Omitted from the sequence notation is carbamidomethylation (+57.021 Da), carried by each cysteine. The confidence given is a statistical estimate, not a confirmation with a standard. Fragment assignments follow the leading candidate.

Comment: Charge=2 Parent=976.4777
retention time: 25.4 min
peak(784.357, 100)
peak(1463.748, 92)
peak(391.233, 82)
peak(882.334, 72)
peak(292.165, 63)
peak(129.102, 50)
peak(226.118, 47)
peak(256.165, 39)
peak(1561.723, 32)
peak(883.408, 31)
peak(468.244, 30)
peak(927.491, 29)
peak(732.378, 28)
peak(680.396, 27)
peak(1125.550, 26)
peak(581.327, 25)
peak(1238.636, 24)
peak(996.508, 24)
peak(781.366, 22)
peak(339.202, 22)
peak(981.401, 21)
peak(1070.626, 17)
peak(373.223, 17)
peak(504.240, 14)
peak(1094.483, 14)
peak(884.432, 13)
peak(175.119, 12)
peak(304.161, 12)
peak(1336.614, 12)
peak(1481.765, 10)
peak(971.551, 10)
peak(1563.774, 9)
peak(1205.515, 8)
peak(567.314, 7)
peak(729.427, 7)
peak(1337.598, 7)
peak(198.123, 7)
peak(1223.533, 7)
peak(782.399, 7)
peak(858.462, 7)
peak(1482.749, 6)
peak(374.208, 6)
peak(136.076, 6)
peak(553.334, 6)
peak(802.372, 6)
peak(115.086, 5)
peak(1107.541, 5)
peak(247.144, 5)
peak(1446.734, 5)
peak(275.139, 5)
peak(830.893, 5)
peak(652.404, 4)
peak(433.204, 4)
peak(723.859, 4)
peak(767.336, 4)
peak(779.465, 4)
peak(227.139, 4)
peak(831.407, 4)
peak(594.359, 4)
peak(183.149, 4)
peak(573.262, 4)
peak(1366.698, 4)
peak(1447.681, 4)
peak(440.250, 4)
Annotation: 175.119 y1 +R, 304.161 y2 +E, 433.204 y3 +E, 504.240 y4 +A, 882.334 y7 +PNS[Phospho], 981.401 y8 +V, 1094.483 y9 +I, 1223.533 y10 +E, 1336.614 y11 +L, 1561.723 y13 +PQ, 781.366 y13^2+, 830.893 y14^2+ +V, 292.165 b2 +YK, 391.233 b3 +V, 729.427 b6 +PQL, 971.551 b8 +EI, 1070.626 b9 +V, 573.262 y5-H3PO4, 784.357 y7-H3PO4, 996.508 y9-H3PO4, 1125.550 y10-H3PO4, 1205.515 y10-H2O, 1238.636 y11-H3PO4, 1366.698 y12-H3PO4, 1463.748 y13-H3PO4, 732.378 y13-H3PO4^2+, 275.139 b2-NH3, 373.223 b3-H2O, 374.208 b3-NH3, 927.491 precursor-H3PO4^2+, 198.123 int PQ-CO, 226.118 int PQ, 339.202 int PQL, 468.244 int PQLE, 581.327 int PQLEI, 680.396 int PQLEIV, 136.076 imm. Y
Plausible peptides:
#1 YKVPQLEIVPNS[Phospho]AEER	98%
Elemental formula: C83H135N22O30P
Theoretical neutral mass: 1950.9452 Da
Matched intensity: 78%
Cleavages seen: 11 of 15
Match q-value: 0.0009
Protein: Alpha-S1-casein (CSN1S1, P02662)
Residues: 119-134
Taxon: Bos taurus

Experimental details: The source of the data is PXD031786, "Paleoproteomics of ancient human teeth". The sample under study is from Homo sapiens. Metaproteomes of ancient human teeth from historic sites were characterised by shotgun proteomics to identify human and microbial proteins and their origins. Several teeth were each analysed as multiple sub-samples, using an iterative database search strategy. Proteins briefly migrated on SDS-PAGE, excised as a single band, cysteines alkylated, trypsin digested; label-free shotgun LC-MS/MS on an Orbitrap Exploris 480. The sample: material: ancient tooth. The sample was digested using trypsin. Mass spectrometer: Orbitrap Exploris 480.